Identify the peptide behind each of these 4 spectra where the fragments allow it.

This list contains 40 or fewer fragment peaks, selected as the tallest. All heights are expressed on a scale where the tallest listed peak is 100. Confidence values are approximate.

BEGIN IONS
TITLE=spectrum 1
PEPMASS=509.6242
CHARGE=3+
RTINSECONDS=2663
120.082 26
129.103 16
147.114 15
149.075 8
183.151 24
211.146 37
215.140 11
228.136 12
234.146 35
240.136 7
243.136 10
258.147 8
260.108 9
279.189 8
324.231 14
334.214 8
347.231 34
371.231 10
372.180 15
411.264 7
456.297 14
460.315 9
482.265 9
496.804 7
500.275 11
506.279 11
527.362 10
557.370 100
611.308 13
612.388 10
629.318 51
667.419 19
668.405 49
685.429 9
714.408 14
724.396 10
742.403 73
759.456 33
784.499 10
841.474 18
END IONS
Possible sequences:
- KELEEIVQPIISK selected as M+1 (90%)
Modified residues: none; Source protein: Endoplasmic reticulum chaperone BiP (HSPA5, P11021); Protein's organism: Homo sapiens
Labelled peaks: y1-H2O at 129.103; y1 at 147.114; PI-CO internal at 183.151; PI internal at 211.146; EL-CO internal at 215.140; VQ internal at 228.136; y2 at 234.146; b2-H2O at 240.136; EL internal at 243.136; b2 at 258.147; y5++ at 279.189; PII internal at 324.231; y6-H2O++ at 334.214; y3 at 347.231; b3 at 371.231; ELE internal at 372.180; PIIS internal at 411.264; y4 at 460.315; b4-H2O at 482.265; b4 at 500.275; y5 at 557.370; b5-H2O at 611.308; b5 at 629.318; y6-H2O at 667.419; y6-NH3 at 668.405; y6 at 685.429; a6 at 714.408; b6-H2O at 724.396; b6 at 742.403; y7 at 784.499; b7 at 841.474

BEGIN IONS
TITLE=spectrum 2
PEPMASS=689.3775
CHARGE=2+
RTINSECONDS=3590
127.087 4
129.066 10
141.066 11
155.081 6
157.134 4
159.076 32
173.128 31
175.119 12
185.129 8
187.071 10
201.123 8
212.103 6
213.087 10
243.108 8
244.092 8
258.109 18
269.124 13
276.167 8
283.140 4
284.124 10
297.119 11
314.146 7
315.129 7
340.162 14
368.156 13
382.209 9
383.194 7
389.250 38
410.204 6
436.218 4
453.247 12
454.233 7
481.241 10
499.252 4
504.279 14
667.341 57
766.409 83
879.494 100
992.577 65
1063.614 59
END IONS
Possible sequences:
- GAN[Deamidated]AALLVYDITR (90%)
Modified residues: deamidation on N3; Precursor error: +7.6 ppm; Source protein: Ras-related protein Rab-17 (RAB17, Q9H0T7); Protein's organism: Homo sapiens
Labelled peaks: b2 at 129.066; AL-CO internal at 157.134; AN[Deamidated]-CO internal at 159.076; y1 at 175.119; AL internal at 185.129; AN[Deamidated] internal at 187.071; b3 at 244.092; AN[Deamidated]A internal at 258.109; y2 at 276.167; b4-H2O at 297.119; b4 at 315.129; b5-H2O at 368.156; y3 at 389.250; b6-H2O at 481.241; b6 at 499.252; y4 at 504.279; y5 at 667.341; y6 at 766.409; y7 at 879.494; y8 at 992.577; y9 at 1063.614

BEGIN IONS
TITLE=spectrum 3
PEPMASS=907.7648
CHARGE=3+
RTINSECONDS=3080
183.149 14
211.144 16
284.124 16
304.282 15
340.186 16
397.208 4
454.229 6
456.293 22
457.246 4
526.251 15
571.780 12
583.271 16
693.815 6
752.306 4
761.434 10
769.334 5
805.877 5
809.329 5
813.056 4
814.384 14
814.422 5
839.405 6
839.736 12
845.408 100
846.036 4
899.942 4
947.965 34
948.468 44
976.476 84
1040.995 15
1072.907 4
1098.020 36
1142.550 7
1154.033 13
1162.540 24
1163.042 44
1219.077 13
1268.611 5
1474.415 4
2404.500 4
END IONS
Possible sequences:
- DAPLENEGPGIQLEDGGDGREDAPLR selected as M+1 (90%)
Modified residues: none; Source protein: Zinc finger protein 500 (ZNF500, O60304); Protein's organism: Homo sapiens
Labelled peaks: PL-CO internal at 183.149; PL internal at 211.144; b3 at 284.124; PLE internal at 340.186; b4 at 397.208; PLEN internal at 454.229; y4 at 456.293; y8++ at 457.246; b5 at 526.251; y11++ at 571.780; PLENE internal at 583.271; y13++ at 693.815; b7-NH3 at 752.306; b7 at 769.334; y15-NH3++ at 805.877; b8-NH3 at 809.329; y23+++ at 813.056; y15++ at 814.384; y24+++ at 845.408; y18++ at 947.965; y18++ isotope at 948.468; y19++ at 976.476; y20++ at 1040.995; y21++ at 1098.020; y11 at 1142.550; y22-NH3++ at 1154.033; y22++ at 1162.540; y22++ isotope at 1163.042; y23++ at 1219.077

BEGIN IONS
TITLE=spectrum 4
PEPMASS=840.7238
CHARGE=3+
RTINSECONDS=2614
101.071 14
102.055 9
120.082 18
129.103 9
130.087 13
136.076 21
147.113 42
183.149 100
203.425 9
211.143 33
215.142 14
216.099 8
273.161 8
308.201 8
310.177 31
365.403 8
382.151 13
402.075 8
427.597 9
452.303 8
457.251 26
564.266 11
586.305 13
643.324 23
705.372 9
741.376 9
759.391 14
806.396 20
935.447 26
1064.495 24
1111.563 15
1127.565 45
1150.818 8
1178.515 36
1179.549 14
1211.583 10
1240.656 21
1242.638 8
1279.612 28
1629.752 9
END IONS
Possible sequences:
- PIWTRN[Deamidated]TEDITQEEYGEFYK (30%)
- PIWTRNTEDITQ[Deamidated]EEYGEFYK (20%)
- PIWTRNTEDITQEEYGEFYK selected as M+1 (10%)
Labelled peaks, taking the likeliest candidate: Q immonium at 101.071; E immonium at 102.055; F immonium at 120.082; y1-H2O at 129.103; y1-NH3 at 130.087; Y immonium at 136.076; y1 at 147.113; a2 at 183.149; b2 at 211.143; y2 at 310.177; y3 at 457.251; b19-H2O++ at 1178.515

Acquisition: The sample comes from Homo sapiens. The enzyme used for digestion was trypsin. Fragmented using HCD.